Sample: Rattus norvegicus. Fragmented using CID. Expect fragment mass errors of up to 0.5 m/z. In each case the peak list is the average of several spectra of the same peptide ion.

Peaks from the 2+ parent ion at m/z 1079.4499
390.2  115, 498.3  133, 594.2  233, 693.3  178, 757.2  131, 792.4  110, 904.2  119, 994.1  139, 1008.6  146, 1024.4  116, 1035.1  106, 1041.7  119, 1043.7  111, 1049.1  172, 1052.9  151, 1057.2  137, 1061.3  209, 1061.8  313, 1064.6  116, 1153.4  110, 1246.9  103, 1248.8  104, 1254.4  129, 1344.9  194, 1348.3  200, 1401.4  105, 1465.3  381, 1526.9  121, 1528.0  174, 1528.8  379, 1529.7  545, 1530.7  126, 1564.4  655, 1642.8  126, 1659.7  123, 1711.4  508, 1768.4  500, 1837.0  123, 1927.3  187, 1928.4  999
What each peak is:
390.2 y3
594.2 y5
693.3 y6
792.4 y7
1024.4 y9
1153.4 y10
1254.4 y11
1401.4 y12
1529.7 y14
1642.8 y15
757.2 b7
904.2 b8
1465.3 b13
1564.4 b14
1711.4 b15
1768.4 b16
1928.4 b17
1348.3 b12-H2O
1530.7 y14 13C
Best hit: Q[Gln->pyro-Glu]C[Carbamidomethyl]EDLGAFTETMVVFGC[Carbamidomethyl]PN [near certain]
PTMs: cyclisation to pyroglutamate on Q1, carbamidomethylation on C2 and carbamidomethylation on C17
Molecular formula: C92H136N22O32S3
Share of listed intensity explained: 62%
Protein match: Complement C3 (C3, P01026)
Protein positions: 1645-1663
Protein's organism: Rattus norvegicus